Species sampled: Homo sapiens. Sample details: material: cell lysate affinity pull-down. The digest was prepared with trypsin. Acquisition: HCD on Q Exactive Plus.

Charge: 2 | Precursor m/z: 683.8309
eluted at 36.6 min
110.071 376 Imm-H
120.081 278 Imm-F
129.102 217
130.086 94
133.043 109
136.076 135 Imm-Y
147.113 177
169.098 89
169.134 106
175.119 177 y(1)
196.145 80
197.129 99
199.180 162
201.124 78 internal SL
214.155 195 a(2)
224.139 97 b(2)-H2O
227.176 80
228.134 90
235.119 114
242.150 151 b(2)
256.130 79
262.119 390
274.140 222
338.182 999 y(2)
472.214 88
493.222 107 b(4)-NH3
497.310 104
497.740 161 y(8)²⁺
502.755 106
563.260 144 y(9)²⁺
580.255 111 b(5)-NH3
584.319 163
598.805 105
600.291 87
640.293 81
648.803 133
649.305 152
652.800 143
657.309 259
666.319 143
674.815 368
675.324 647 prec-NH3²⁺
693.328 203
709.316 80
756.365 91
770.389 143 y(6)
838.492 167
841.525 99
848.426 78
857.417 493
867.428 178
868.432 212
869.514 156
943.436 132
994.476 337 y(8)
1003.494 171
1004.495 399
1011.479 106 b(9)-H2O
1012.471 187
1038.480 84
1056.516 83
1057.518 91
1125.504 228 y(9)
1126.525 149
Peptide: QLMHSLFGDYR
Match probability: 99%
Modifications: none
Monoisotopic mass: 1365.6500 Da
Share of listed intensity explained: 39%
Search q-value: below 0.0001
From protein: UPF0488 protein C8orf33 (C8orf33, Q9H7E9)
Protein positions: 157-167
Measured neutral mass: 1365.647 Da
Order not shown by the fragments: Q1-L2, H4-S5, L6-D9